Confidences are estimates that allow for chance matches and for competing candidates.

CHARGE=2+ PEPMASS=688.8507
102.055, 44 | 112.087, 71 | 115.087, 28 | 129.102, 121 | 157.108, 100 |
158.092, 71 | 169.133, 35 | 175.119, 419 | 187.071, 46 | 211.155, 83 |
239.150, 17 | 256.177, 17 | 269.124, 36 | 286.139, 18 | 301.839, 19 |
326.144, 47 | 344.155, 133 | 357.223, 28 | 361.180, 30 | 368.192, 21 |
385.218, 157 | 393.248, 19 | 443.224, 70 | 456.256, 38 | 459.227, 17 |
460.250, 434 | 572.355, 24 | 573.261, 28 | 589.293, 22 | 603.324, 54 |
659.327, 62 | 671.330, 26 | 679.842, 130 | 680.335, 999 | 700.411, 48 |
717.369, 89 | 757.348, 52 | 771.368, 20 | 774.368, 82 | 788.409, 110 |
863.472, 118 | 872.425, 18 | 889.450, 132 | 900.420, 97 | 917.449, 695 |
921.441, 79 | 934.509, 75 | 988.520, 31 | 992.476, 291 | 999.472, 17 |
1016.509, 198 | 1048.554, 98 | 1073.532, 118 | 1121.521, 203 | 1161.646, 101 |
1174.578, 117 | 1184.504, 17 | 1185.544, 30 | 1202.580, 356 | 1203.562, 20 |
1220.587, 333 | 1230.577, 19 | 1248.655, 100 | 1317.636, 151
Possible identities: {"RVEAFNAEVGER": "very strong, 99%"}
Mass error: +1.8 ppm
Bond coverage: 11 of 11
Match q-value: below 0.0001
Protein's organism: Sordaria macrospora
Observed mass: 1375.687 Da
Order not shown by the fragments: none
Peak identities: {"p-NH3++": 680.335, "b8": 917.449, "y4": 460.250, "y1": 175.119, "b11": 1202.580, "y11": 1220.587, "y9": 992.476, "y10": 1121.521, "b9": 1016.509, "b3": 385.218, "y3-NH3": 344.155, "a8": 889.450, "p-H2O++": 679.842, "b10": 1073.532, "a11": 1174.578, "b7": 788.409, "y1-H2O": 157.108, "b8-NH3": 900.420, "b6": 717.369, "y7": 774.368, "y8": 921.441, "immonium R-NH3": 112.087, "y1-NH3": 158.092, "y4-NH3": 443.224, "b5": 603.324, "y7-NH3": 757.348, "internal GE": 187.071, "immonium E": 102.055, "b4": 456.256, "a9": 988.520, "y3": 361.180, "b11-NH3": 1185.544, "a3": 357.223, "y5": 589.293, "b3-NH3": 368.192, "b7-NH3": 771.368, "y11-NH3": 1203.562, "internal EVG": 286.139, "b8++": 459.227, "b2-NH3": 239.150, "b2": 256.177}
Further peaks fit a co-eluting peptide: KSLNAYQQVVAR, 2+, precursor 688.89. Ions: y6 700.411, y7 863.472, y8 934.509, y9 1048.554

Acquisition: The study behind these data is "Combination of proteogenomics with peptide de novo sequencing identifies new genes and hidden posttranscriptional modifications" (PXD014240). The biological material was derived from Sordaria macrospora. Sample details: strain: R19027 (wild type); genotype: wild type; genome: PRJNA391581; material: mycelium; time: 7 days; medium: BMM liquid medium; method: trypsin digestion, pH 8. Enzyme used for proteolysis: trypsin.